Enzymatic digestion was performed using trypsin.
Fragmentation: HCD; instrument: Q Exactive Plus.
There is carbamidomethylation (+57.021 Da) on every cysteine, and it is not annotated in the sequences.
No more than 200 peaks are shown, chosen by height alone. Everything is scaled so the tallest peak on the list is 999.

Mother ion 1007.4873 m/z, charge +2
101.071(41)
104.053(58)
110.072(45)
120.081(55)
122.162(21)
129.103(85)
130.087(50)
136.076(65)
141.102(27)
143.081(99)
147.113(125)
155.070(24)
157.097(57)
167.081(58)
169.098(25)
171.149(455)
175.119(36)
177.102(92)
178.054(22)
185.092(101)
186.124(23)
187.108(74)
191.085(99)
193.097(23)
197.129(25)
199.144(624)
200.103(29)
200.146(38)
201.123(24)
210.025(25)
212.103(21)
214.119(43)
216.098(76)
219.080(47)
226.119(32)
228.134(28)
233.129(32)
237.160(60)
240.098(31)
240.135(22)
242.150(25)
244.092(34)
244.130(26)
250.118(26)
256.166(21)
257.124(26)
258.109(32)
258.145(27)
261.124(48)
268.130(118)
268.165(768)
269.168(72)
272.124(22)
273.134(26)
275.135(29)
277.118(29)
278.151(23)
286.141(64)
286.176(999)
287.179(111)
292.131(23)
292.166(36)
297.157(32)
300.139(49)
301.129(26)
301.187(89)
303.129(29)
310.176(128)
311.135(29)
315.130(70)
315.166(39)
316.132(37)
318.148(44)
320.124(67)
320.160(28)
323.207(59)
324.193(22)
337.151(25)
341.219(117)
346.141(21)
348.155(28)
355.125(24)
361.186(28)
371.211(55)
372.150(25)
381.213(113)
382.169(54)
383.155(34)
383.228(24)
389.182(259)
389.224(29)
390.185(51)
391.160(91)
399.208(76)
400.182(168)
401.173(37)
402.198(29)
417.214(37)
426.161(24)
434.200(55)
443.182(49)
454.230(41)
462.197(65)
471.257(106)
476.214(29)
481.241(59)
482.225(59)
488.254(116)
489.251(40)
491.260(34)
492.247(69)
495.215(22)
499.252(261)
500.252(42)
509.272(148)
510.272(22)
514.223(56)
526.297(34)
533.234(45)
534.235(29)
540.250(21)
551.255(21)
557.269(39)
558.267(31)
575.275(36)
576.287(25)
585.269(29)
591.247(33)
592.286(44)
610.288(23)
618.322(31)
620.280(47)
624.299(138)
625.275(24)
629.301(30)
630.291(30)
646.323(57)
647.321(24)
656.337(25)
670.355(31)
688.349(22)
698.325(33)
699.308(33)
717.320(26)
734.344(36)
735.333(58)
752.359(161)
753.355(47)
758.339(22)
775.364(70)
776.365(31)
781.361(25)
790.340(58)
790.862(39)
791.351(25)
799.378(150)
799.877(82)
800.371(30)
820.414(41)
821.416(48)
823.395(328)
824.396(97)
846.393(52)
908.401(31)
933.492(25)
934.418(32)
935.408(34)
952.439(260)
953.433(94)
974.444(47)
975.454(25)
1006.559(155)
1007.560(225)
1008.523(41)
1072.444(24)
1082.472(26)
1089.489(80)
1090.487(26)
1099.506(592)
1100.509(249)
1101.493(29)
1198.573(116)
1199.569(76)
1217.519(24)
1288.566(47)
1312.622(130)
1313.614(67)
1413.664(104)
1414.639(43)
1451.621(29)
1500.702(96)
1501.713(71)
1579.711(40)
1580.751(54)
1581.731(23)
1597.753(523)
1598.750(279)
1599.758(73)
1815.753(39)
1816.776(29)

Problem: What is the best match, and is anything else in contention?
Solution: VVSMPSTNVFEAQDQAYK, probability 0.99

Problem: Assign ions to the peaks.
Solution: 286.176 is b3, 268.165 is b3-H2O, 199.144 is b2, 1099.506 is y9, 1597.753 is y14, 171.149 is a2, 823.395 is y7, 1598.750 is y14 iso1, 499.252 is int PSTNV, 952.439 is y8, 1100.509 is y9 iso1, 400.182 is int PSTN, 752.359 is y6, 799.378 is y14 2+, 509.272 is y4, 624.299 is y5, 1312.622 is y11, 310.176 is y2, 147.113 is y1, 268.130 is int PST-H2O, 1198.573 is y10, 381.213 is y3, 287.179 is b3 iso1, 1413.664 is y12, 185.092 is int PS, 191.085 is int SM-CO, 824.396 is y7 iso1, 1500.702 is y13, 129.103 is y1-H2O, 799.877 is y14 2+ iso1, 216.098 is int TN, 1199.569 is y10 iso1, 399.208 is b4-H2O, 187.108 is int VS, 1599.758 is y14 iso2, 269.168 is b3-H2O iso1, 1501.713 is y13 iso1, 315.130 is int AQD, 492.247 is y4-NH3, 1313.614 is y11 iso1, 136.076 is immonium Y, 286.141 is int PST, 104.053 is immonium M, 735.333 is y6-NH3, 167.081 is int PS-H2O, 646.323 is int PSTNVF, 157.097 is int PS-CO, 120.081 is immonium F, 130.087 is y1-NH3, 300.139 is int VSM-H2O, 219.080 is int SM, 318.148 is int VSM, 214.119 is int NV, 500.252 is int PSTNV iso1, 101.071 is immonium Q, 315.166 is int TNV, 790.862 is y14-NH3 2+, 200.146 is b2 iso1, 316.132 is int SMP, 417.214 is b4, 734.344 is y6-H2O, 292.166 is y2-H2O, 491.260 is y4-H2O, 244.092 is int QD, 935.408 is y8-NH3, 698.325 is y12-H2O 2+, 934.418 is y8-H2O, 297.157 is int TNV-H2O, 277.118 is int FE, 389.224 is a4, 402.198 is int STNV, 303.129 is int STN, 476.214 is int FEAQ, 200.103 is int AQ, 361.186 is int NVF, 348.155 is int FEA, 1082.472 is y9-NH3, 372.150 is int QDQ, 169.098 is int VS-H2O, 647.321 is int PSTNVF iso1, 186.124 is int NV-CO, 510.272 is y4 iso1